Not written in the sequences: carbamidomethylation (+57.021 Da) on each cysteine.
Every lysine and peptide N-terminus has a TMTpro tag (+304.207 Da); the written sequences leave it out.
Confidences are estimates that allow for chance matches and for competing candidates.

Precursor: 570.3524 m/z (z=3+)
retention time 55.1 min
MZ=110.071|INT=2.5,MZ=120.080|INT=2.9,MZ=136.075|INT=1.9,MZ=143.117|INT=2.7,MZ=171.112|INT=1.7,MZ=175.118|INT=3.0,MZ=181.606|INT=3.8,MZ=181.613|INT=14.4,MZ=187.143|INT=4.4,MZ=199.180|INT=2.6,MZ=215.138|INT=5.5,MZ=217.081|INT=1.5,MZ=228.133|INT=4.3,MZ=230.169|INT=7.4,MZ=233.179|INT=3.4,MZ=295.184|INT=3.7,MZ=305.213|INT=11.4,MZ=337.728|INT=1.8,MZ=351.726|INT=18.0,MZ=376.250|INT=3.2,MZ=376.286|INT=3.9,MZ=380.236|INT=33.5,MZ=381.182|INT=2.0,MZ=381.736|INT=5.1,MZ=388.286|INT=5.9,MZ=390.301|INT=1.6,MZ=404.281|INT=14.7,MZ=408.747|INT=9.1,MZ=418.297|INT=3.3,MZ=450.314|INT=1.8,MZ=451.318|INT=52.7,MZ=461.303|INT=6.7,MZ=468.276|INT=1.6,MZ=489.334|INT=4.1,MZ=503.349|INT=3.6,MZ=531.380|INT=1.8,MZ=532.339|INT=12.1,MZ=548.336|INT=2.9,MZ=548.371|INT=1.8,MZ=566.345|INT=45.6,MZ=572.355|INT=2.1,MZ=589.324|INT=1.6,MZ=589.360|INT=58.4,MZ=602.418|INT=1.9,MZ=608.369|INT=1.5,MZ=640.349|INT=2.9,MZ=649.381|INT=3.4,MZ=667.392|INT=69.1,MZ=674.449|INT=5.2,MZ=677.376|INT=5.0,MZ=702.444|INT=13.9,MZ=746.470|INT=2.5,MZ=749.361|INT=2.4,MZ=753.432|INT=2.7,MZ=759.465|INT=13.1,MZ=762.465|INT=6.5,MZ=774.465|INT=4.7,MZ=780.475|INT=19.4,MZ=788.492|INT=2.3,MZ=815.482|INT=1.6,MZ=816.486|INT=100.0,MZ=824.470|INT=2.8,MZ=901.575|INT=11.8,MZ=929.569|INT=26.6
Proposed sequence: VGAGLGGLLTDK
Posterior probability: 99%
Formula: C64[13C]14H135N15[15N]4O22
Calculated mass: 1708.0380 Da
Error: -1.5 ppm
Explained intensity: 75%
Backbone bonds with an ion: 11 of 11
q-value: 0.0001
Species: Homo sapiens
Observed mass: 1708.035 Da
Order not shown by the fragments: none
Identified fragments:
451.318	y1
566.345	y2
667.392	y3
780.475	y4
404.281	b1
461.303	b2
532.339	b3
589.360	b4
702.444	b5
759.465	b6
816.486	b7
929.569	b8
548.336	y2-H2O
649.381	y3-H2O
762.465	y4-H2O
381.736	y4-H2O++
376.286	a1
674.449	a5
788.492	a7
901.575	a8
143.117	int GL-CO
171.112	int GL
187.143	int LT-CO
215.138	int LT
217.081	int TD
228.133	int GLG
305.213	tag ion

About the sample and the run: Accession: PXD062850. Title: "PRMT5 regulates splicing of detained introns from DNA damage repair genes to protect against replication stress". Species of origin: Homo sapiens. The sample: material: Merkel cell carcinoma cells. Cleaved with trypsin. Fragment spectra were generated by HCD and measured on Orbitrap Eclipse.